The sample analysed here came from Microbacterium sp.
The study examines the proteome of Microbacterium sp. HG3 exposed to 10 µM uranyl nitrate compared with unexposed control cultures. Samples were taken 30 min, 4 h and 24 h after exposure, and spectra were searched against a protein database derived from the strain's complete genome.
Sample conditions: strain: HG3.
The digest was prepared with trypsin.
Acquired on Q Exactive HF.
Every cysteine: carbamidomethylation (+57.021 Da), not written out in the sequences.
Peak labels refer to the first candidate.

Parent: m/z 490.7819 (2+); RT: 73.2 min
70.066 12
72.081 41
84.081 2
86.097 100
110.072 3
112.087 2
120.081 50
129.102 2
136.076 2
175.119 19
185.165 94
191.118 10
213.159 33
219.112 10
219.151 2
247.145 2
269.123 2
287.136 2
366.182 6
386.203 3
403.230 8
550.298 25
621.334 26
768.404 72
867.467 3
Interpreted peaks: 175.119 [y1 +R] | 403.230 [y3 +VE] | 550.298 [y4 +F] | 621.334 [y5 +A] | 768.404 [y6 +F] | 867.467 [y7 +V] | 213.159 [b2 +LV] | 287.136 [y2-NH3] | 386.203 [y3-NH3] | 185.165 [a2] | 191.118 [int FA-CO] | 219.112 [int FA] | 219.151 [int VF-CO] | 247.145 [int VF] | 366.182 [int FAF] | 72.081 [imm(V)] | 86.097 [imm(L/I)] | 112.087 [imm(R-NH3)] | 120.081 [imm(F)]
Sequence: LVFAFVER
Conf.: 99%
Chemical formula: C48H73N11O11
Monoisotopic mass: 979.5491 Da
Mass error: +0.1 ppm